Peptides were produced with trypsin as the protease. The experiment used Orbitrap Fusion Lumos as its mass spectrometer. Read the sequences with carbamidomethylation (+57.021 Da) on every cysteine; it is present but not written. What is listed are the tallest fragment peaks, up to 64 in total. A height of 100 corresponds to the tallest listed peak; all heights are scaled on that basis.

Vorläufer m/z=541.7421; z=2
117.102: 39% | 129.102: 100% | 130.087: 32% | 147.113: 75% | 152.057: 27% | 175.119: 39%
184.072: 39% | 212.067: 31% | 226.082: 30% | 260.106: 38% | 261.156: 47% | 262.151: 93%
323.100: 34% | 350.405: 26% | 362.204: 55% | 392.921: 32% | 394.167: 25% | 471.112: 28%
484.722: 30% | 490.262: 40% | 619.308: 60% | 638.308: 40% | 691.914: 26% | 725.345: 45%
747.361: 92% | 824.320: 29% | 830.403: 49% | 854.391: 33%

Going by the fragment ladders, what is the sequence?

Neutral precursor mass: 1081.470 Da, from m/z 541.7421 at charge 2+.

Take water plus a proton (19.018) as the start and read the y series from the C-terminus:
y1 147.113: +128.095 = K
y2 261.156: +114.043 = N
y3 362.204: +101.048 = T
y5 638.308: +276.104 = a mass that would fit E + F
y6 725.345: +87.037 = S
y7 854.391: +129.046 = E
Last y ion to MH+: 228.09 = a mass that would fit M + P, or N + N

Combined: <228.09>ES<276.104>TNK. These steps give only the mass of each gap.

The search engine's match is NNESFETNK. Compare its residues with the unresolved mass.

228.09: NN, 228.086 by calculation
276.104: FE, 276.111 by calculation
Peptide mass: 1081.468 Da (calculated).

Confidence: 0.99
Fragment annotation: y1-H2O at 129.102, y1-NH3 at 130.087, y1 at 147.113, b2-NH3 at 212.067, y2 at 261.156, y3 at 362.204, y8++ at 484.722, y5 at 638.308, y6 at 725.345, y7 at 854.391